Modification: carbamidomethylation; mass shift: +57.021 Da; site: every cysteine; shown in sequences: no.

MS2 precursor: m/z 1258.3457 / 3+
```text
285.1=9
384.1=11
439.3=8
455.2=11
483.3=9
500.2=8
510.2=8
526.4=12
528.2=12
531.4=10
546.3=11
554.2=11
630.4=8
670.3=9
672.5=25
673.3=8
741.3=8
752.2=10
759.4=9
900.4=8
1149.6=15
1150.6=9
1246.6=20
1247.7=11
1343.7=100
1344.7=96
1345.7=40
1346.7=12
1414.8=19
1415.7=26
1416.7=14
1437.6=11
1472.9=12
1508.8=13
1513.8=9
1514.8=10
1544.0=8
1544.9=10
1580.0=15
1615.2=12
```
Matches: no reliable match
Measured neutral mass: 3772.015 Da

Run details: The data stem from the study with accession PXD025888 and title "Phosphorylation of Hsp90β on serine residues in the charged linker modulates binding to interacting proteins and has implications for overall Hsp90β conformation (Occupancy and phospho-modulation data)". The sample is from Homo sapiens. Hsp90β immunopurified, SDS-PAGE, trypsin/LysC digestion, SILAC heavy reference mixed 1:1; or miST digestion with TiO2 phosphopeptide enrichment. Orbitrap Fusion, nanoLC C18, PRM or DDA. Tandem mass spectra were obtained on Orbitrap Fusion. Fragments were measured at unit resolution, so match them within 0.5 m/z.